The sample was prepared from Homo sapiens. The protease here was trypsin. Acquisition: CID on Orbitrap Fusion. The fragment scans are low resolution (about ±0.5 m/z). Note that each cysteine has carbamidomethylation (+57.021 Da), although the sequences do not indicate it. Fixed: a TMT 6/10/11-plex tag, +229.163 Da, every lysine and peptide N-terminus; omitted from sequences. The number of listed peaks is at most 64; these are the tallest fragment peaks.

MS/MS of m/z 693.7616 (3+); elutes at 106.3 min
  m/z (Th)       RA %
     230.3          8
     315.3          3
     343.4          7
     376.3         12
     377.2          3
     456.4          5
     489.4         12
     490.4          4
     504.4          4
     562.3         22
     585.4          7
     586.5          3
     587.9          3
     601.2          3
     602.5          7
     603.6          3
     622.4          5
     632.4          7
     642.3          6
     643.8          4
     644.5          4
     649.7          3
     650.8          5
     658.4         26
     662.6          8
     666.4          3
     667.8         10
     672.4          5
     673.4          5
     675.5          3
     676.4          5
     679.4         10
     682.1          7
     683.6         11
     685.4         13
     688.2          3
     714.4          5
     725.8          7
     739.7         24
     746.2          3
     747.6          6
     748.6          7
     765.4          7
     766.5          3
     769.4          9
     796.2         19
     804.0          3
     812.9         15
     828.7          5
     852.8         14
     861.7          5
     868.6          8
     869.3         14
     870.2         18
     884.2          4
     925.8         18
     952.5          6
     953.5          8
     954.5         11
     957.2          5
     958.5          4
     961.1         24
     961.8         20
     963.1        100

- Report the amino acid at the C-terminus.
  K, lysine.

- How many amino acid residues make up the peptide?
  11 residues in total.

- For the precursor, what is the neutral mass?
  2078.263 Da, i.e. (m/z − 1.00728) × 3.

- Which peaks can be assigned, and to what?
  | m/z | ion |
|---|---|
| 376.3 | y1 |
| 489.4 | y2 |
| 602.5 | y3 |
| 765.4 | y4 |
| 562.3 | y5++ |
| 683.6 | y7++ |
| 812.9 | y9++ |
| 869.3 | y10++ |
| 343.4 | b1 |
| 456.4 | b2 |
| 714.4 | b4 |
| 796.2 | b9++ |
| 852.8 | b10++ |
| 315.3 | a1 |
| 377.2 | y1 isotope |
| 490.4 | y2 isotope |
| 603.6 | y3 isotope |
| 766.5 | y4 isotope |

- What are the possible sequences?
  LIEENEKYILK
Reliability: 0.99

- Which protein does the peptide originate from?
  Neural cell adhesion molecule 2 (NCAM2, O15394), residues 250 to 260.